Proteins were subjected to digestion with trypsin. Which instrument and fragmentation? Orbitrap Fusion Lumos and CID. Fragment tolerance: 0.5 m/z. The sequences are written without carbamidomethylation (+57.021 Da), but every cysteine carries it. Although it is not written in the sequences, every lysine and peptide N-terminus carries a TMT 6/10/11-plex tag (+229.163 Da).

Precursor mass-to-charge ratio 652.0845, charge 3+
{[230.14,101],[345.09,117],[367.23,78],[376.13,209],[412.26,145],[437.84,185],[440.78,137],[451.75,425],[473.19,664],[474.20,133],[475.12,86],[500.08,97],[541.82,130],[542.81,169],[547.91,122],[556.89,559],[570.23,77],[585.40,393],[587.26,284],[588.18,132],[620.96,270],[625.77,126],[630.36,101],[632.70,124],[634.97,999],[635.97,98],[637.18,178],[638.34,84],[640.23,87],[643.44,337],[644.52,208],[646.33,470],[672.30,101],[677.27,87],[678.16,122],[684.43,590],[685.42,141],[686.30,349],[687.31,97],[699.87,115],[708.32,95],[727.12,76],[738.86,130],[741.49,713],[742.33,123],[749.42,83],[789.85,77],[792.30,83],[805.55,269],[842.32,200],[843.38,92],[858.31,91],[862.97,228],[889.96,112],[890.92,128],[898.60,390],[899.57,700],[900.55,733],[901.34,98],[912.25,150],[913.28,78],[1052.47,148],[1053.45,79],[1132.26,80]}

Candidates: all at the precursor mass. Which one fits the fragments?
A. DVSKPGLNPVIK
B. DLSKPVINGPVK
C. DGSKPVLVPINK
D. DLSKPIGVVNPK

Candidate D. A count of matched b and y ions gives 8 for A, 9 for B, 5 for C and 17 for D.

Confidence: 99%
Fragment ions: 376.13 [y1]; 473.19 [y2]; 587.26 [y3]; 686.30 [y4]; 842.32 [y6]; 1052.47 [y8]; 805.55 [y11²⁺]; 345.09 [b1]; 451.75 [b4²⁺]; 556.89 [b6²⁺]; 585.40 [b7²⁺]; 634.97 [b8²⁺]; 684.43 [b9²⁺]; 741.49 [b10²⁺]; 789.85 [b11²⁺]; 570.23 [y3-NH3]; 547.91 [b6-H2O²⁺]; 625.77 [b8-H2O²⁺]; 646.33 [precursor-H2O³⁺]; 474.20 [y2+i]; 588.18 [y3+i]; 687.31 [y4+i]; 843.38 [y6+i]; 1053.45 [y8+i]